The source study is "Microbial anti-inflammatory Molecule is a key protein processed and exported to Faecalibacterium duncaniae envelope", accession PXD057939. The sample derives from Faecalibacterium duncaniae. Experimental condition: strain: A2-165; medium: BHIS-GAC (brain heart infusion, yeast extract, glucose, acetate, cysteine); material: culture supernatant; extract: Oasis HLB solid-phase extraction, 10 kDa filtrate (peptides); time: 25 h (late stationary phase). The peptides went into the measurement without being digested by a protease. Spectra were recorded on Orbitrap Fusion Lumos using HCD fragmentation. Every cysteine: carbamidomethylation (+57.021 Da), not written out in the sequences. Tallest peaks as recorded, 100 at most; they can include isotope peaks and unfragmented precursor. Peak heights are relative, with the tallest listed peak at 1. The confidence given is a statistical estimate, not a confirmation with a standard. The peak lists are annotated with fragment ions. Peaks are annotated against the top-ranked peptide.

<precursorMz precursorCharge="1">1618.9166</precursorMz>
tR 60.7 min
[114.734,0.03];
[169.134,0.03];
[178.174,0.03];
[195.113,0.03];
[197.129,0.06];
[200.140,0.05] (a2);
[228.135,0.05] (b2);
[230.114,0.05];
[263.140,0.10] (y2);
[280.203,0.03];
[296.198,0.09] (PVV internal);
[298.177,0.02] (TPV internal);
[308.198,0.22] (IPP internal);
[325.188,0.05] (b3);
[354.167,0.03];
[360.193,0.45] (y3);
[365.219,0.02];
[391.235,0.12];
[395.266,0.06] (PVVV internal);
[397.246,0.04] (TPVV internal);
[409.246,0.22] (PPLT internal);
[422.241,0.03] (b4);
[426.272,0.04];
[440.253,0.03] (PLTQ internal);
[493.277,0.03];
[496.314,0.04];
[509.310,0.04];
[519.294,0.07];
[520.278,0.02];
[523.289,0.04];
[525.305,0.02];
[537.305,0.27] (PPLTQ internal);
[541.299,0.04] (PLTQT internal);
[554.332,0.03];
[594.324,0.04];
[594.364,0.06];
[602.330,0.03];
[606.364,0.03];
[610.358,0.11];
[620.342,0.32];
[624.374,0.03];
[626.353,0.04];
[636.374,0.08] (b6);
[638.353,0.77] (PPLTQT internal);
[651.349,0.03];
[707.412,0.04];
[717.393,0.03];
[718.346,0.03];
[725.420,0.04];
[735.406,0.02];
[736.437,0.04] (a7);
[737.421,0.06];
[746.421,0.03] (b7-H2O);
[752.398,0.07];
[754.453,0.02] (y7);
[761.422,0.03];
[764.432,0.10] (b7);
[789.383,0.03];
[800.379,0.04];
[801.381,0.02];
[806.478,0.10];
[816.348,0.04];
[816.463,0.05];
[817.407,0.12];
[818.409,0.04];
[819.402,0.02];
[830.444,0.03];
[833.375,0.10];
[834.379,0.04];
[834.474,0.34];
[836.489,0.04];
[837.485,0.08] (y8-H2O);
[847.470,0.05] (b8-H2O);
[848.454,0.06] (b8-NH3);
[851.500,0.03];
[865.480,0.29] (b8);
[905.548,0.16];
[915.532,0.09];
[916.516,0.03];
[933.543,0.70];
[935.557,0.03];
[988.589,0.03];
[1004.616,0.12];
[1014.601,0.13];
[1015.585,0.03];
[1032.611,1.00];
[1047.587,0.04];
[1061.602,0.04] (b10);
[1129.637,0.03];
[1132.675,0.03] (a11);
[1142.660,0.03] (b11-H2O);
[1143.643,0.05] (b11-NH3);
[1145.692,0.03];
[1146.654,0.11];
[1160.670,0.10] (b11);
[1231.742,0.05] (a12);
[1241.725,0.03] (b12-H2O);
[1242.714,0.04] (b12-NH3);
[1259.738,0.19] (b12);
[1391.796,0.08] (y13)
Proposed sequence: NIPPLTQTPVVVPPF
ID confidence: 0.99
Lower-ranked matches: -
Modifications: none; Chemical formula: C78H123N17O20; Monoisotopic mass: 1617.9130 Da; Explained intensity: 42%; Bonds covered: 10 of 14; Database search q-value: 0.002; Protein: Beta-casein (CSN2, P02666); Organism: Bos taurus; Measured neutral mass: 1617.909 Da